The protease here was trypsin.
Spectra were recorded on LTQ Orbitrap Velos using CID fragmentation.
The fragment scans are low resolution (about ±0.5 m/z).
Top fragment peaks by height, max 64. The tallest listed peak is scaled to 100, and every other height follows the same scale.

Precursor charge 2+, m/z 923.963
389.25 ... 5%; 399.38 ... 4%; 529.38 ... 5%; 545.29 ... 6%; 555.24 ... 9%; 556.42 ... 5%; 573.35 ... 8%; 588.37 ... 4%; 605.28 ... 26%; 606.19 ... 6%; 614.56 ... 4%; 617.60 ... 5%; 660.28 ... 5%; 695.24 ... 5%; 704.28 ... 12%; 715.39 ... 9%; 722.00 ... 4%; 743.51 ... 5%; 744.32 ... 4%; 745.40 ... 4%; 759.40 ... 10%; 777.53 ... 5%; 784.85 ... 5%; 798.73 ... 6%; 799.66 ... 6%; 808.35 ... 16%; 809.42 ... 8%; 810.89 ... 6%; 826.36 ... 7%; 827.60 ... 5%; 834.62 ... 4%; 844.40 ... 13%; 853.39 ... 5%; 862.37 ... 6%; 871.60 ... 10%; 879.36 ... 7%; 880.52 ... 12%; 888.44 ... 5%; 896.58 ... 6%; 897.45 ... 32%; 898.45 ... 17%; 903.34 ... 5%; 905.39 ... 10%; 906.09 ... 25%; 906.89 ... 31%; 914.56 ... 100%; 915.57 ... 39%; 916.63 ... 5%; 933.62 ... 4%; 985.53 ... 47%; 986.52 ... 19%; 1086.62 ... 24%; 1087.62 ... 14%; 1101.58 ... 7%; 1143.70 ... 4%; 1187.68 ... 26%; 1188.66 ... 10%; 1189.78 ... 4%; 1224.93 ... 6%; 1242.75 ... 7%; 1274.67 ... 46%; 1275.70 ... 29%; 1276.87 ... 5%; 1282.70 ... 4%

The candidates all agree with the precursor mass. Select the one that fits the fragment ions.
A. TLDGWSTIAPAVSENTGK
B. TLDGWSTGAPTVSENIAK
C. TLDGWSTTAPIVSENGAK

Selected: C, TLDGWSTTAPIVSENGAK.

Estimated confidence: firm
What each peak is: 389.25: y4 | 545.29: a5 | 555.24: b5-H2O | 573.35: b5 | 588.37: y6-NH3 | 605.28: y6 | 606.19: y6 13C | 660.28: b6 | 704.28: y7 | 759.40: y15²⁺ | 844.40: b8-H2O | 862.37: b8 | 896.58: y9-H2O | 897.45: y9-NH3 | 898.45: y9-NH3 13C | 914.56: y9 | 985.53: y10 | 986.52: y10 13C | 1086.62: y11 | 1087.62: y11 13C | 1143.70: b11 | 1187.68: y12 | 1188.66: y12 13C | 1242.75: b12 | 1274.67: y13 | 1275.70: y13 13C